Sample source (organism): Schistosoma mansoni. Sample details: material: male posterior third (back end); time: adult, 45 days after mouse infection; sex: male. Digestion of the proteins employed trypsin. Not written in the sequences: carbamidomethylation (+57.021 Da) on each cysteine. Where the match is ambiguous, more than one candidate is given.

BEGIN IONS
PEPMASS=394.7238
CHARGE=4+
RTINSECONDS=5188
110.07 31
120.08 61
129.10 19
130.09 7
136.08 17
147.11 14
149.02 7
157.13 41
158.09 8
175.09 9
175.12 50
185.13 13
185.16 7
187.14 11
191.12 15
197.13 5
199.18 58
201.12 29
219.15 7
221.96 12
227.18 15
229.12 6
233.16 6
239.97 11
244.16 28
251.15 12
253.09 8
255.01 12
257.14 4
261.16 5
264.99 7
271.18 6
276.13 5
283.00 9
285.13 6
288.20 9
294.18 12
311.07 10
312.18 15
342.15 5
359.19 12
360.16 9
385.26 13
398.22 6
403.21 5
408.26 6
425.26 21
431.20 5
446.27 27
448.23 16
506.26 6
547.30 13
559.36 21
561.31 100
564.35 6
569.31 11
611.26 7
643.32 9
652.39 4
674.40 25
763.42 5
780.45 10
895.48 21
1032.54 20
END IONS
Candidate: ALVFLHDQNIIHR
Assignment confidence: 99%
Modifications: none
Calculated monoisotopic mass: 1574.8681 Da
Precursor mass error: -1.3 ppm
Matched intensity: 31%
Cleavages seen: 8 of 12
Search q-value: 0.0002
Protein: non-specific serine/threonine protein kinase (G4VIN1)
Residues: 298-310
Protein's organism: Schistosoma mansoni
Fragment ions: [(110.07, "Imm-H"), (120.08, "Imm-F"), (157.13, "a2"), (158.09, "y1-NH3"), (175.12, "y1"), (185.13, "b2"), (261.16, "y4-NH3 2+"), (312.18, "y2"), (398.22, "int. FLH"), (425.26, "y3"), (652.39, "y5"), (763.42, "y6-NH3"), (780.45, "y6"), (895.48, "y7"), (1032.54, "y8")]